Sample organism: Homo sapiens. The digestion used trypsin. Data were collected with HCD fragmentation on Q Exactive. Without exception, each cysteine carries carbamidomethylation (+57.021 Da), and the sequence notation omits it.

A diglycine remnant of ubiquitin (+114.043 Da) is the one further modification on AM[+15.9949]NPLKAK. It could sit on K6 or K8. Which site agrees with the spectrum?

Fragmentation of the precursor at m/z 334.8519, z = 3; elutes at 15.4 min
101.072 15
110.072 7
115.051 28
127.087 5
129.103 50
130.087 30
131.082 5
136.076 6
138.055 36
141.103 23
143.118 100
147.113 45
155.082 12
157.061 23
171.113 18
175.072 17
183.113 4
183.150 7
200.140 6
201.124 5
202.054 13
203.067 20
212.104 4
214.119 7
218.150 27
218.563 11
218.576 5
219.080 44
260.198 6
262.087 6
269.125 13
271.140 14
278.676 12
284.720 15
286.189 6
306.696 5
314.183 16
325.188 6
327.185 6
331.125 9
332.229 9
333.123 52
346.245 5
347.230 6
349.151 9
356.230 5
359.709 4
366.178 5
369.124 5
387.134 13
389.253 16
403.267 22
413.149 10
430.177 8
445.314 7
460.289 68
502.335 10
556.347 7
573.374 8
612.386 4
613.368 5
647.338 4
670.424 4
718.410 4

Putting the modification on K6 matches y1 at 147.113 and y2 at 218.150; putting it on K8 does not. Result: site K6, AM[+15.9949]NPLK[+114.0429]AK.

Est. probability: 99%
Peaks accounted for:
129.103: y1-H2O
130.087: y1-NH3
147.113: y1
155.082: b2-CH4SO
200.140: y2-H2O
201.124: y2-NH3
218.150: y2
219.080: b2
269.125: b3-CH4SO
278.676: y4-NH3++
325.188: int. NPL
333.123: b3
366.178: b4-CH4SO
413.149: b4-NH3
430.177: b4
460.289: y3
556.347: y4-NH3
573.374: y4
670.424: y5